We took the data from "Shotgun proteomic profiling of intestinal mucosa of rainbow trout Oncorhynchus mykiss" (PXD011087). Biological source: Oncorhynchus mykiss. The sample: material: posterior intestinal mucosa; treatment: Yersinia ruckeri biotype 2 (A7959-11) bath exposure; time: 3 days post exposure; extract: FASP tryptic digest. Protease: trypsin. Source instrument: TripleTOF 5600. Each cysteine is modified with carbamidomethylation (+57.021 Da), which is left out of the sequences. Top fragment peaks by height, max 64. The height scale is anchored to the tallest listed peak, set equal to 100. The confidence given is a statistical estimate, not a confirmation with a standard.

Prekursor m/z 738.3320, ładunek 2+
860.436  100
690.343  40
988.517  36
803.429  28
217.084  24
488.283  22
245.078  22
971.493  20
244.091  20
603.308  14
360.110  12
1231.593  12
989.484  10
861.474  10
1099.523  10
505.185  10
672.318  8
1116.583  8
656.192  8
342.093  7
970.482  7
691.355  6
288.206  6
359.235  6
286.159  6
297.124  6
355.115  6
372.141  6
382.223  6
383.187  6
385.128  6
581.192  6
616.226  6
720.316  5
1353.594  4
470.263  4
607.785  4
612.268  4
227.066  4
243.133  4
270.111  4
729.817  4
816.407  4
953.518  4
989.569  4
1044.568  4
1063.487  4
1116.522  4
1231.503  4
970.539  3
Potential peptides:
1. DEDQQGLSDEAIR, very high, 99%
Chemical formula: C58H94N18O27 | Precursor error: -2.8 ppm | Matched intensity: 71% | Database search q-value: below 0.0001 | Precursor neutral mass: 1474.649 Da | Residues the ladder does not order: D1-E2, I12-R13
Peak annotations: 217.084 is a_2, 227.066 is b_2-H2O, 245.078 is b_2, 288.206 is y_2, 342.093 is b_3-H2O, 359.235 is y_3, 360.110 is b_3, 470.263 is y_4-H2O, 488.283 is y_4, 603.308 is y_5, 607.785 is y_11-NH3^2+, 616.226 is b_5, 672.318 is y_6-H2O, 690.343 is y_6, 729.817 is p-NH3^2+, 803.429 is y_7, 860.436 is y_8, 970.482 is y_9-H2O, 971.493 is y_9-NH3, 988.517 is y_9, 1099.523 is y_10-NH3, 1116.583 is y_10, 1231.593 is y_11